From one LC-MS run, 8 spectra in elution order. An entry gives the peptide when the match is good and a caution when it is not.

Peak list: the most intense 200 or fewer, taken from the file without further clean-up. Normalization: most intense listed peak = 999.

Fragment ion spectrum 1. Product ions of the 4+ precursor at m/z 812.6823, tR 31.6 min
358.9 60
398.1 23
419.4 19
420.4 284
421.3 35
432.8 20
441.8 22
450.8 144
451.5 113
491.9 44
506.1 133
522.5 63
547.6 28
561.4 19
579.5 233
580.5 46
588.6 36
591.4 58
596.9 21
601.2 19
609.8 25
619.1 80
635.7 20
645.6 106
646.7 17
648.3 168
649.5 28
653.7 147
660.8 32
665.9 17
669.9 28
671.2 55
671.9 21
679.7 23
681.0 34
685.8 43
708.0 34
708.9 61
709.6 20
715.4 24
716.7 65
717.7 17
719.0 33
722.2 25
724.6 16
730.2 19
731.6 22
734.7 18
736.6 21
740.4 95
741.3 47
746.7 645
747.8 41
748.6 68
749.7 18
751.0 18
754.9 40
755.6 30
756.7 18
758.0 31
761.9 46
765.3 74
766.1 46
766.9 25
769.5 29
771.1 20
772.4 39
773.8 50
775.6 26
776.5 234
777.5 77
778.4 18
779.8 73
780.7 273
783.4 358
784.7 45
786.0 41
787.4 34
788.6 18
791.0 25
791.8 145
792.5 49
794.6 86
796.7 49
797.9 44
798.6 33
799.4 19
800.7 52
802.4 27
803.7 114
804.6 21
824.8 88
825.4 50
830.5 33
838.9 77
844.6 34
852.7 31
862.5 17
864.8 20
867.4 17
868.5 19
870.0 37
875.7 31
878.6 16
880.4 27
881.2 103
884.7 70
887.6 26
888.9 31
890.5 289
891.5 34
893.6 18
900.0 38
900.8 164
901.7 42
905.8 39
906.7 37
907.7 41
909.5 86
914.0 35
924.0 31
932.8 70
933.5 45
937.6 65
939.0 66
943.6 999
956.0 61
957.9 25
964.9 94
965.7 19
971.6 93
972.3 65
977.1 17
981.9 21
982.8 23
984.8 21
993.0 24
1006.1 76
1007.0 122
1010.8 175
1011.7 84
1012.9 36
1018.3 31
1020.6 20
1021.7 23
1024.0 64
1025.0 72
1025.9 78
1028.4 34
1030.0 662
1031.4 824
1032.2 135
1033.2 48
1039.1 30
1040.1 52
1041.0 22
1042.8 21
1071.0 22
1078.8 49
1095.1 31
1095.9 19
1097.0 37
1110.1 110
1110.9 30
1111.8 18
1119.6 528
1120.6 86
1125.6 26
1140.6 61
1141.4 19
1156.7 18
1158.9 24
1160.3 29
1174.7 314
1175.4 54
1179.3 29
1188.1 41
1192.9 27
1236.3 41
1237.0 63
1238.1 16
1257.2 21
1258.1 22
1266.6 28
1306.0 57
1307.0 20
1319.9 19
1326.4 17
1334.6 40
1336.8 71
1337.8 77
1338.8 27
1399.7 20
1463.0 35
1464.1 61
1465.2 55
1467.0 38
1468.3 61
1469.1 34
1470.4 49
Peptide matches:
1. (+304.21)-DPAGMPHPETGK(+304.21)DLYEPSHGAK(+304.21) as its M+1 isotope - 99%
Monoisotopic mass: 3245.6961 Da
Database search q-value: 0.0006
Protein match: Bifunctional 3'-phosphoadenosine 5'-phosphosulfate synthase 1 (PAPSS1, O43252)
Order not fixed by the main ion series: P2-A3, P6-H7, P8-T10, G11-D13
Peak annotations: 451.5 is y1, 522.5 is y2, 579.5 is y3, 716.7 is y4, 803.7 is y5, 900.8 is y6, 1030.0 is y7, 1192.9 is y8, 1306.0 is y9, 653.7 is y9++, 1119.6 is y15++, 746.7 is y15+++, 824.8 is y17+++, 943.6 is y21+++, 420.4 is b1, 588.6 is b3, 645.6 is b4, 776.5 is b5, 1010.8 is b7, 506.1 is b7++, 1337.8 is b10, 971.6 is b13++, 648.3 is b13+++, 1110.1 is b15++, 740.4 is b15+++, 783.4 is b16+++, 890.5 is b19+++, 909.5 is b20+++, 421.3 is b1 isotope, 580.5 is y3 isotope, 646.7 is b4 isotope, 717.7 is y4 isotope, 777.5 is b5 isotope, 804.6 is y5 isotope, 901.7 is y6 isotope, 1011.7 is b7 isotope, 1307.0 is y9 isotope, 1338.8 is b10 isotope

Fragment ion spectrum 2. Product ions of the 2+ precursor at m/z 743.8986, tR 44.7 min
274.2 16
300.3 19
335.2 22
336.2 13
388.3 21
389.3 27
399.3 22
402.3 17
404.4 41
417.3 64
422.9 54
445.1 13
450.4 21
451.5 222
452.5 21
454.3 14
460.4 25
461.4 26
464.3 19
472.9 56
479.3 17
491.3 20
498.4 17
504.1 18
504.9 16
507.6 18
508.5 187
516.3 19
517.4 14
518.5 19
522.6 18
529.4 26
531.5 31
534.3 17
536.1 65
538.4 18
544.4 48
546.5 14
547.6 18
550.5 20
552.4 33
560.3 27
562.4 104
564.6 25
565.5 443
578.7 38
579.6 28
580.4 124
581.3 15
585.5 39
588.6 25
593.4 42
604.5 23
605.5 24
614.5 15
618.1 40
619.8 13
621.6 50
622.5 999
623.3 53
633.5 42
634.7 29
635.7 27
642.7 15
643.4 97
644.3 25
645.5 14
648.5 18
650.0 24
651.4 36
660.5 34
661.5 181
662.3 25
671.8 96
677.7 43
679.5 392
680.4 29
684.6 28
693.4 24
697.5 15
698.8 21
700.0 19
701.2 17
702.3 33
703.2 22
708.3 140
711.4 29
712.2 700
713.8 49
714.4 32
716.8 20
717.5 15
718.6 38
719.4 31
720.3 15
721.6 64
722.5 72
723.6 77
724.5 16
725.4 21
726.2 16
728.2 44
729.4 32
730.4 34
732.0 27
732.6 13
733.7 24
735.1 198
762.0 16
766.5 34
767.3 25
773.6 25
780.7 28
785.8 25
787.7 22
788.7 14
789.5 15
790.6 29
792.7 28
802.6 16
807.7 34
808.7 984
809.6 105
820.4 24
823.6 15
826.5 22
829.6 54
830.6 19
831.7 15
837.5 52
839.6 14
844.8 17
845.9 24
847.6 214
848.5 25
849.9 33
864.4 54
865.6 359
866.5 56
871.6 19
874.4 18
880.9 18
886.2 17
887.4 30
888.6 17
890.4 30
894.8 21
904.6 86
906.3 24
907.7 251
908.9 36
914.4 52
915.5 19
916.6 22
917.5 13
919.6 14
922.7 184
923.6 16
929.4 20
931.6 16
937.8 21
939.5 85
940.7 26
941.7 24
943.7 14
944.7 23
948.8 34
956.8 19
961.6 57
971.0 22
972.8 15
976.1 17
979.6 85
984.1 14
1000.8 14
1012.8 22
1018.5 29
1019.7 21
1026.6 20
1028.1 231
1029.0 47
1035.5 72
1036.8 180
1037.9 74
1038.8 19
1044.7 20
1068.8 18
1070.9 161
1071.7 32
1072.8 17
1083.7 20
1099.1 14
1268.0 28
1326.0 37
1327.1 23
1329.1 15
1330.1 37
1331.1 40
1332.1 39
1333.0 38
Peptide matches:
1. TSEVYVWGGGK(+304.21) - 99%
Monoisotopic mass: 1485.7788 Da
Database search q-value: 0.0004
Protein match: Serine/threonine-protein kinase Nek9 (NEK9, Q8TD19)
Order not fixed by the main ion series: T1-V4
Peak annotations: 451.5 is y1, 508.5 is y2, 565.5 is y3, 622.5 is y4, 808.7 is y5, 907.7 is y6, 1070.9 is y7, 417.3 is b4, 580.4 is b5, 679.5 is b6, 865.6 is b7, 922.7 is b8, 979.6 is b9, 604.5 is y4-H2O, 605.5 is y4-NH3, 399.3 is b4-H2O, 562.4 is b5-H2O, 661.5 is b6-H2O, 847.6 is b7-H2O, 904.6 is b8-H2O, 961.6 is b9-H2O, 735.1 is prec-H2O++, 452.5 is y1 isotope, 581.3 is b5 isotope, 623.3 is y4 isotope, 680.4 is b6 isotope, 809.6 is y5 isotope, 848.5 is b7-H2O isotope, 866.5 is b7 isotope, 908.9 is y6 isotope, 923.6 is b8 isotope, 1071.7 is y7 isotope

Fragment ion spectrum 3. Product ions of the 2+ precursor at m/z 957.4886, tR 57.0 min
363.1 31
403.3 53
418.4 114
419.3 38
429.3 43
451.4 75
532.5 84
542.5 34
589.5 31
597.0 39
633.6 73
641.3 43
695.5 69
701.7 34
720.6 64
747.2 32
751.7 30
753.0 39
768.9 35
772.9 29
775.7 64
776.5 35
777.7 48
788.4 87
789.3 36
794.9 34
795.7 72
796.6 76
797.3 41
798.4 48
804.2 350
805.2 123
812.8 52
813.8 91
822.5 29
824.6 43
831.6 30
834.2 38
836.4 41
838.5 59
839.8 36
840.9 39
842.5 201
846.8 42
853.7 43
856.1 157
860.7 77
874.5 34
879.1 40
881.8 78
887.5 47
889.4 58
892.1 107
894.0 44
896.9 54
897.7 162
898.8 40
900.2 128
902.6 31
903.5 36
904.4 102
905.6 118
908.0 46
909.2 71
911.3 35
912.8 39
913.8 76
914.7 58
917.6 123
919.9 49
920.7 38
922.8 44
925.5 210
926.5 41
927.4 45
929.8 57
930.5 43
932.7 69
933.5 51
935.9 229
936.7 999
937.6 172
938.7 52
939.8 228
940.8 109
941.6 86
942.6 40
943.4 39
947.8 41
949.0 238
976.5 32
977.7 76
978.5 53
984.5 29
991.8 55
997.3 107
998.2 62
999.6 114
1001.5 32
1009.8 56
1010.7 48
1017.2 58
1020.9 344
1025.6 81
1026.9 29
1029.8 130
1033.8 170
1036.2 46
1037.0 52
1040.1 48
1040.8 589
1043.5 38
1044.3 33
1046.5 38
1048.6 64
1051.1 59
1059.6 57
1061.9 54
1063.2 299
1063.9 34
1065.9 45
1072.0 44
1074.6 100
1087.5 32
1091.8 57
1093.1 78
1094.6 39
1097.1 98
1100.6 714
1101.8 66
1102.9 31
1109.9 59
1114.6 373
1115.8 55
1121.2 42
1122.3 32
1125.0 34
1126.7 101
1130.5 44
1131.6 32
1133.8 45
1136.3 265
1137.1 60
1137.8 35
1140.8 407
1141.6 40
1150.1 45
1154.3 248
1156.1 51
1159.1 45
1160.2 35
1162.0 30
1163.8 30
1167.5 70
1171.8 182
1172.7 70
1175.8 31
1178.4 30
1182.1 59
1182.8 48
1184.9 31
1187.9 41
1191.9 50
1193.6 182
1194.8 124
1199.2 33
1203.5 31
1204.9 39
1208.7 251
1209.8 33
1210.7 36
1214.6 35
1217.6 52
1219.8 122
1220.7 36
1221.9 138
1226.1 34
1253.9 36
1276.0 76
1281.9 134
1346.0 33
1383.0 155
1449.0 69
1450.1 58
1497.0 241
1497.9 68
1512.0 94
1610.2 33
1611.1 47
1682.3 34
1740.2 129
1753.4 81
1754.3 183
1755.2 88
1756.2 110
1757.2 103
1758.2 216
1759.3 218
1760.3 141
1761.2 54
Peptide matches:
1. (+304.21)-LNTSGQQWYEVER - 90%
Monoisotopic mass: 1912.9604 Da
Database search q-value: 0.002
Protein match: Copine-3 (CPNE3, O75131)
Cleavage: one end was not made by the enzyme
Order not fixed by the main ion series: N2-Q6, Q7-W8, Y9-E10, V11-R13
Peak annotations: 403.3 is y3, 418.4 is b1, 905.6 is b6, 1219.8 is b8, 887.5 is b6-H2O, 532.5 is b2 or y4, 419.3 is b1 isotope, 1220.7 is b8 isotope

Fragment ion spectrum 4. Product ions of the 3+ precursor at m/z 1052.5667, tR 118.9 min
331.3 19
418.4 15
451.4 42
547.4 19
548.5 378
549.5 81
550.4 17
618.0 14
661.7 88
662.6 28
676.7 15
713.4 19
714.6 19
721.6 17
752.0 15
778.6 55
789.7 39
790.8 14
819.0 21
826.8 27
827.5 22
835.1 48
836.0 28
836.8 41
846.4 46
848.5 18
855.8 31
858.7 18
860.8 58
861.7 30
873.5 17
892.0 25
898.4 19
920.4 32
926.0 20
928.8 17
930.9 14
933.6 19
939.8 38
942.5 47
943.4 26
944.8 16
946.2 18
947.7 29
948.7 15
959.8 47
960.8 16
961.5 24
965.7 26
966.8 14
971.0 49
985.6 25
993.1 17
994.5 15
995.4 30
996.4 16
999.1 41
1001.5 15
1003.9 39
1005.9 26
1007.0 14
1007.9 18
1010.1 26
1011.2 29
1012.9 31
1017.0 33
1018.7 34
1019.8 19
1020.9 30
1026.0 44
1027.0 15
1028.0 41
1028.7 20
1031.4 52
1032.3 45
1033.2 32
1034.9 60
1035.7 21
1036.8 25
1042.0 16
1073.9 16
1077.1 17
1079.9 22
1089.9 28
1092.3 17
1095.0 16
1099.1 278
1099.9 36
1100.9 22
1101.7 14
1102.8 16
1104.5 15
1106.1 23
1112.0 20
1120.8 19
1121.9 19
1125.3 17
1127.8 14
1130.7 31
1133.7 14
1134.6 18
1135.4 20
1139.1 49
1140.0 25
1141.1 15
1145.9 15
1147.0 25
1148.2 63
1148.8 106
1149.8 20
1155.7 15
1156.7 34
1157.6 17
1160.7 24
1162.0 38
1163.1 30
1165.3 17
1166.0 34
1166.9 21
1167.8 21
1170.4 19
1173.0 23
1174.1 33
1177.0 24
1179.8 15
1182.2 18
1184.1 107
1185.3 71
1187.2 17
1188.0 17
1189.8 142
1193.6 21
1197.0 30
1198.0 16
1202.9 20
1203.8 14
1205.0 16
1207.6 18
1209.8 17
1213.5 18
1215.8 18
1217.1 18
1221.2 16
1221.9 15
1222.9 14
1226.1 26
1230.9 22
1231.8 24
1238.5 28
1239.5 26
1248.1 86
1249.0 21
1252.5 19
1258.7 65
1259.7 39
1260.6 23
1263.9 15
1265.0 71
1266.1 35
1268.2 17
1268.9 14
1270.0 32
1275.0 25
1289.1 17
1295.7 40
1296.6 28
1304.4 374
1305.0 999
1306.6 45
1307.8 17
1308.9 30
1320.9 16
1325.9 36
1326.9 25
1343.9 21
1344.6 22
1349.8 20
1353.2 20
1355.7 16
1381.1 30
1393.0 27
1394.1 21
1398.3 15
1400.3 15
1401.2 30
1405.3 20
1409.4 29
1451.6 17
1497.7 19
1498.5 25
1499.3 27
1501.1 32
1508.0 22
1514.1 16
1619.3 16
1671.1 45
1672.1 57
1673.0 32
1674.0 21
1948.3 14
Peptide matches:
1. (+304.21)-LQQSGEAFVQDDSC(+57.02)VNIVAQLPK(+304.21) as its M+1 isotope - 60%
2. (+304.21)-LQQSGEAFVQDDSC(+57.02)VN(+0.98)IVAQLPK(+304.21) - 25%
3. (+304.21)-LQQSGEAFVQ(+0.98)DDSC(+57.02)VNIVAQLPK(+304.21) - 15%
The 1 Da shift has two readings: isotope or deamidation.
Protein match: Lysine-specific demethylase 3A (KDM3A, Q9Y4C1)
Peak annotations (first sequence): 451.4 is y1, 548.5 is y2, 661.7 is y3, 789.7 is y4, 860.8 is y5, 959.8 is y6, 947.7 is b6, 1018.7 is b7, 1265.0 is b9, 1393.0 is b10, 1508.0 is b11, 1248.1 is b20++, 1304.4 is b21++, 549.5 is y2 isotope, 662.6 is y3 isotope, 790.8 is y4 isotope, 861.7 is y5 isotope, 948.7 is b6 isotope, 960.8 is y6 isotope, 1019.8 is b7 isotope, 1266.1 is b9 isotope, 1394.1 is b10 isotope

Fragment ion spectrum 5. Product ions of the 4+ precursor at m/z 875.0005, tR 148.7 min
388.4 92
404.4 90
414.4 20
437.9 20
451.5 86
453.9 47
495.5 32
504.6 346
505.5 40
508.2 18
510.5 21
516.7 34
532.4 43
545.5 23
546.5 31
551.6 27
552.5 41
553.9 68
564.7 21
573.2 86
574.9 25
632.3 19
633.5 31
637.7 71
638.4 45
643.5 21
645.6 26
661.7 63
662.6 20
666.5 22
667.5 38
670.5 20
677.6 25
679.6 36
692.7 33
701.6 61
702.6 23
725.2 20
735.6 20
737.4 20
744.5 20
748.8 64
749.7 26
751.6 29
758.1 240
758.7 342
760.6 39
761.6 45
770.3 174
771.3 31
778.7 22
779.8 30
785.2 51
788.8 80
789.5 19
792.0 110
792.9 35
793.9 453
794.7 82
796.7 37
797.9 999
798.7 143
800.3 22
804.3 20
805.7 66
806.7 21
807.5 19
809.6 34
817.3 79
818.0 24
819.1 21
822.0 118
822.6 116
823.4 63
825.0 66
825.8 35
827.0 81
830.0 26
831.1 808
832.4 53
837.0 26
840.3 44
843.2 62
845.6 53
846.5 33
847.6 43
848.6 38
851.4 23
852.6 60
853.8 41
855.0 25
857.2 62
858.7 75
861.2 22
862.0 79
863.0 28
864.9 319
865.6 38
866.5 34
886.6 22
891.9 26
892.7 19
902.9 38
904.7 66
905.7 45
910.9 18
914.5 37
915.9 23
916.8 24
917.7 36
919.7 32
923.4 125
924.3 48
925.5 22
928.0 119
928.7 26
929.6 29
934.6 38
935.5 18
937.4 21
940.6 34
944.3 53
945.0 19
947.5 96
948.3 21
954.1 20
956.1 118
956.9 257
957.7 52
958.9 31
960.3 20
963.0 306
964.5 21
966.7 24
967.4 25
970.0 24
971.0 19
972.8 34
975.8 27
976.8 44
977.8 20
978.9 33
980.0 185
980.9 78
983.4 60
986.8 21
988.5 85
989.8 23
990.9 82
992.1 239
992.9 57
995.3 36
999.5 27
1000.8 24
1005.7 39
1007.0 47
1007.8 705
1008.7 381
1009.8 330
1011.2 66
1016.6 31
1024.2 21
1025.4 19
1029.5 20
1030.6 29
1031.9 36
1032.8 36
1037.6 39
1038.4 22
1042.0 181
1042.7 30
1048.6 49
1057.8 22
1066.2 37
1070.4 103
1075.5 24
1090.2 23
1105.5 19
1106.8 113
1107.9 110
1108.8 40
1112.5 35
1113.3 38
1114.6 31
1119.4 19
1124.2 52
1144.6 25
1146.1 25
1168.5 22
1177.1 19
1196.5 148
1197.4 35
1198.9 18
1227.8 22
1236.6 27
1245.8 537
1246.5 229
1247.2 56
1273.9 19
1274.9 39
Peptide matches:
1. (+304.21)-VNLTLADLEQLAGSDLK(+304.21)VPN(+0.98)EDTK(+304.21) - 50%
2. (+304.21)-VN(+0.98)LTLADLEQLAGSDLK(+304.21)VPNEDTK(+304.21) - 20%
3. (+304.21)-VNLTLADLEQLAGSDLK(+304.21)VPNEDTK(+304.21) as its M+1 isotope - 15%
The 1 Da shift has two readings: isotope or deamidation.
Protein match: Nucleolar protein 8 (NOL8, Q76FK4)
Peak annotations (first sequence): 451.5 is y1, 504.6 is y6++, 827.0 is y9++, 928.0 is y11++, 956.9 is y12++, 992.1 is y13++, 404.4 is b1, 845.6 is b5, 1144.6 is b8, 758.1 is b11++, 793.9 is b12++, 822.0 is b13++, 923.4 is b15++, 980.0 is b16++, 947.5 is y12-H2O++, 846.5 is b5 isotope

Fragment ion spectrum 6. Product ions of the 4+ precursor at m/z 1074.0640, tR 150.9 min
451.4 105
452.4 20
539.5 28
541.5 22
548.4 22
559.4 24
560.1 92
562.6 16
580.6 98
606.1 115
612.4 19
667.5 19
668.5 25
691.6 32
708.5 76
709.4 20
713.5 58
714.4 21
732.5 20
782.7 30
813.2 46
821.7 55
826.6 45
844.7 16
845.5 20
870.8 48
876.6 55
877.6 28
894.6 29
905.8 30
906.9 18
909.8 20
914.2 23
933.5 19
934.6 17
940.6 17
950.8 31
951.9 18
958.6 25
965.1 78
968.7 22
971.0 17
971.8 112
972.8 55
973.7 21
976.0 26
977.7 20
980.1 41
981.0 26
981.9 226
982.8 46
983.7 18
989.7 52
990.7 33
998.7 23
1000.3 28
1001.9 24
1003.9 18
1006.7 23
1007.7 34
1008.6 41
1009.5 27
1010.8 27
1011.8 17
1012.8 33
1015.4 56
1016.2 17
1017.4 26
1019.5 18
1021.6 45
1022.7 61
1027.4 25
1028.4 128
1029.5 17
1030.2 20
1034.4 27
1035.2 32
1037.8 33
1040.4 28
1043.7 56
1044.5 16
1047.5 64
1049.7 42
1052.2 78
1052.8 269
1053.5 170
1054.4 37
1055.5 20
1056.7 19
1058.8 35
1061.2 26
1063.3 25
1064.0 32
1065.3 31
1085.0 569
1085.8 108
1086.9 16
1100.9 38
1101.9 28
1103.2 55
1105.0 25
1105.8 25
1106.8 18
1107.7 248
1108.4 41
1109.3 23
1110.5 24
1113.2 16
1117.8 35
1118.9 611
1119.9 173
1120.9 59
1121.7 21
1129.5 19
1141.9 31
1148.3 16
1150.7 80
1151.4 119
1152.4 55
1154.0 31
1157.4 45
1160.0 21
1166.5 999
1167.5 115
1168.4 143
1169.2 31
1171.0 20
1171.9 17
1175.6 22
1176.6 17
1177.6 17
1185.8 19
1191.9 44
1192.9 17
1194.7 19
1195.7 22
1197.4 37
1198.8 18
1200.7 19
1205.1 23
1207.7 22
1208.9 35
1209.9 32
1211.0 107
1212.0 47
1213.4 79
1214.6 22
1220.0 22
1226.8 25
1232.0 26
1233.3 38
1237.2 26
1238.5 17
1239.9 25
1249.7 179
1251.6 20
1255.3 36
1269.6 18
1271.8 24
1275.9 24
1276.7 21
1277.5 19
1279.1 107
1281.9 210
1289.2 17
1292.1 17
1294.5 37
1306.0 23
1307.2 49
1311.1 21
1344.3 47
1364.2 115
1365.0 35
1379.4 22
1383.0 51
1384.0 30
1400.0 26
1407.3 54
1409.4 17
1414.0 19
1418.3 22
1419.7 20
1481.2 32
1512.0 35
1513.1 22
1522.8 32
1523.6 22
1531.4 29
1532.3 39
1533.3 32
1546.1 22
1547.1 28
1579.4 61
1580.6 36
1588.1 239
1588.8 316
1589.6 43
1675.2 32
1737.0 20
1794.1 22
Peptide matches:
1. (+304.21)-LHQVWLEPEGMDSDLIYPQGLSM(+15.99)TLPAELQEK(+304.21) as its M+1 isotope - 55%
2. (+304.21)-LHQ(+0.98)VWLEPEGMDSDLIYPQGLSM(+15.99)TLPAELQEK(+304.21) - 40%
The 1 Da shift has two readings: isotope or deamidation.
Protein match: 5-taurinomethyluridine-[tRNA] synthase subunit MTO1, mitochondrial (MTO1, Q9Y2Z2)
Peak annotations (first sequence): 451.4 is y1, 580.6 is y2, 708.5 is y3, 821.7 is y4, 1118.9 is y7, 560.1 is y7++, 1232.0 is y8, 981.9 is y15++, 782.7 is b4, 968.7 is b5, 1211.0 is b7, 606.1 is b7++, 971.8 is b14++, 1028.4 is b15++, 1085.0 is b16++, 1166.5 is b17++, 1279.1 is b19++, 1588.1 is b25++, 452.4 is y1 isotope, 709.4 is y3 isotope, 1212.0 is b7 isotope

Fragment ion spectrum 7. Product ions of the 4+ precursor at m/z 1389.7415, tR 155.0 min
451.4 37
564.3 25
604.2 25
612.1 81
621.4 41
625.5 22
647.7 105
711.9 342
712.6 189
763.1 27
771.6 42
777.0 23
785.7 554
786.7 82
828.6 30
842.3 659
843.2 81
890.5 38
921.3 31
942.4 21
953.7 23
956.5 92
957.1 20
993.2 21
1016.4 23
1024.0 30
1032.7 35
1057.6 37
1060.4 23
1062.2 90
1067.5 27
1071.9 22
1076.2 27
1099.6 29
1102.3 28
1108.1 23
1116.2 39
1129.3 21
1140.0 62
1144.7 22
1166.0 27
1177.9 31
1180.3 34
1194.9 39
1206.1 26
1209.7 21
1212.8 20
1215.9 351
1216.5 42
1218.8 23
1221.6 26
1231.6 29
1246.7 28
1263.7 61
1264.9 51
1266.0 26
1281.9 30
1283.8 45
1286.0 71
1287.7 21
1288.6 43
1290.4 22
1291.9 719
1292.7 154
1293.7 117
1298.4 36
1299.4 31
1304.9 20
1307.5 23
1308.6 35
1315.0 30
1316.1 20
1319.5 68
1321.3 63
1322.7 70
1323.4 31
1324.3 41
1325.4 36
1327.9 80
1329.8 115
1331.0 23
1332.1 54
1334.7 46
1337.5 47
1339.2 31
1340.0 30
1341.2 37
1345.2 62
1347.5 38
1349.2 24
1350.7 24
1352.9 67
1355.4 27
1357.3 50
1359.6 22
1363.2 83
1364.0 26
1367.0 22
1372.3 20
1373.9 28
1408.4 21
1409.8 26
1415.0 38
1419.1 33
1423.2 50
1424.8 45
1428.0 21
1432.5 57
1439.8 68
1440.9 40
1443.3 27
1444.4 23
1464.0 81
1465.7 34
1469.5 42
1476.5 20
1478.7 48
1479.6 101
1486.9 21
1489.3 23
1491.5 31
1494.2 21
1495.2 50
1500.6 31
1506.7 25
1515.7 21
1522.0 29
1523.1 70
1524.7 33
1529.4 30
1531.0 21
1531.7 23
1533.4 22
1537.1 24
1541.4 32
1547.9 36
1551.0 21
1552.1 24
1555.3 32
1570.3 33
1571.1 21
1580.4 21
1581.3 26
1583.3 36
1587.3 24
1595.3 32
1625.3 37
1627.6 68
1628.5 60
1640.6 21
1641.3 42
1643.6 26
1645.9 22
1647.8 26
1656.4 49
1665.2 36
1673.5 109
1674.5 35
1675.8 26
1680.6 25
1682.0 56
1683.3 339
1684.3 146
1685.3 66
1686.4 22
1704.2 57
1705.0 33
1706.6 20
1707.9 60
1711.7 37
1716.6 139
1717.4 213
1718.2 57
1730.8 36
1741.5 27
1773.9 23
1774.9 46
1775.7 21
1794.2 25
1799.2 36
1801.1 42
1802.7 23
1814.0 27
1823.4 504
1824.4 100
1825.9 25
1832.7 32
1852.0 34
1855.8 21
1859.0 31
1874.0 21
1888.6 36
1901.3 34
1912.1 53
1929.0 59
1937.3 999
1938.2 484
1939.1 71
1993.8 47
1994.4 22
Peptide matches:
1. (+304.21)-K(+304.21)ELENAEFIPMPDSPSPLSAAFSESEK(+304.21)DTLPYEELQGLK(+304.21) as its M+2 isotope - 35%
2. (+304.21)-K(+304.21)ELENAEFIPMPDSPSPLSAAFSESEK(+304.21)DTLPYEELQ(+0.98)GLK(+304.21) as its M+1 isotope - 25%
The 1 Da shift has two readings: isotope or deamidation.
Peak annotations (first sequence): 451.4 is y1, 621.4 is y3, 1283.8 is y8, 1716.6 is y26++, 612.1 is b5++, 647.7 is b6++, 711.9 is b7++, 785.7 is b8++, 1683.3 is b9, 842.3 is b9++, 956.5 is b11++, 1062.2 is b13++, 1684.3 is b9 isotope

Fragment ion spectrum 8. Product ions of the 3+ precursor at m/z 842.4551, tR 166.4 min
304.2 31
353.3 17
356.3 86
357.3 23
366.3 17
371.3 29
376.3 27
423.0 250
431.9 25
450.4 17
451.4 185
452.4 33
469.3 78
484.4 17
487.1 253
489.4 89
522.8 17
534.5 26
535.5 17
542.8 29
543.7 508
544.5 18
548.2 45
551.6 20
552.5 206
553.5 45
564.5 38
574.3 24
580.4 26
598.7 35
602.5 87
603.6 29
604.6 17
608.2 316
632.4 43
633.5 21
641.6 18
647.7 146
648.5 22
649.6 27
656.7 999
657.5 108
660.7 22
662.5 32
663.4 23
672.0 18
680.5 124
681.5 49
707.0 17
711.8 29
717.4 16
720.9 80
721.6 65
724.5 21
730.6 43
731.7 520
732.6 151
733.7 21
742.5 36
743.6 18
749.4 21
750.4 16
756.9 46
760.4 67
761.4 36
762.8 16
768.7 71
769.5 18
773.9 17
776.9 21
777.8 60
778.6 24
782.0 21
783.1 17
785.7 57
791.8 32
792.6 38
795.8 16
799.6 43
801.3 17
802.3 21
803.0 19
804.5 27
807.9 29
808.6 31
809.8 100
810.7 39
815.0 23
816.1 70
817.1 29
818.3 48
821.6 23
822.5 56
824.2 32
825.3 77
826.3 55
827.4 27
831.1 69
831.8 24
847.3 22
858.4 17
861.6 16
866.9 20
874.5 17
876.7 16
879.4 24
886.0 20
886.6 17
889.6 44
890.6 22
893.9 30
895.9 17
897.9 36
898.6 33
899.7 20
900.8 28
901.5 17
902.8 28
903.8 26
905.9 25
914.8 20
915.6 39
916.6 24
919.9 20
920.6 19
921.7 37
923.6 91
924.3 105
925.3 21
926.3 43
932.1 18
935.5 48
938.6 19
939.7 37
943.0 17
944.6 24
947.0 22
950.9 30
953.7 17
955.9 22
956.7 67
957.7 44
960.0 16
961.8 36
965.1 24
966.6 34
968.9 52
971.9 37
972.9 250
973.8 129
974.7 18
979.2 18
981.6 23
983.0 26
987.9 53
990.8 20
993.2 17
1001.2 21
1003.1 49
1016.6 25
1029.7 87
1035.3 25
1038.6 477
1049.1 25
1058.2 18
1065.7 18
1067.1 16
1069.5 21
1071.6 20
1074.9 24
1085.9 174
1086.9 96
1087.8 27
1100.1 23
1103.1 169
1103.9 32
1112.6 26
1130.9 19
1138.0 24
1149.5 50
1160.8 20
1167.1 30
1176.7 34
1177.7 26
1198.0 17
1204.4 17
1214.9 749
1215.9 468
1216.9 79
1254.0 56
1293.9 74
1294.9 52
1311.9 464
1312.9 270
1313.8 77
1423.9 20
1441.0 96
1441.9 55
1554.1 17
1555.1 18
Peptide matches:
1. (+304.21)-ALLELQLEPEELYQTFQ(+0.98)R - 60%
2. (+304.21)-ALLELQLEPEELYQ(+0.98)TFQR - 25%
Too few site-determining ions to place the modification firmly.
Protein match: Elongation factor 2 (EEF2, P13639)
Peak annotations (first sequence): 451.4 is y3, 552.5 is y4, 680.5 is y5, 956.7 is y7, 608.2 is y9++, 489.4 is b2, 602.5 is b3, 731.7 is b4, 972.9 is b6, 487.1 is b6++, 1085.9 is b7, 1214.9 is b8, 1311.9 is b9, 1441.0 is b10, 923.6 is b13++, 662.5 is y5-H2O, 543.7 is y8++ or b7++, 647.7 is b9-H2O++ or y10-H2O++, 656.7 is y10++ or b9++, 720.9 is y11++ or b10++, 452.4 is y3 isotope, 553.5 is y4 isotope, 603.6 is b3 isotope, 681.5 is y5 isotope, 732.6 is b4 isotope, 957.7 is y7 isotope, 973.8 is b6 isotope, 1086.9 is b7 isotope, 1215.9 is b8 isotope, 1312.9 is b9 isotope, 1441.9 is b10 isotope

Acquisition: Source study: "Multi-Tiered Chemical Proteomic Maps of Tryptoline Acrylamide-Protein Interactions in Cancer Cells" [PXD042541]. The sample originates from Homo sapiens. Sample conditions: strain: Ramos; material: cells. Protein digestion was performed with trypsin. Ion dissociation was performed by CID. The fragment scans are low resolution (about ±0.5 m/z).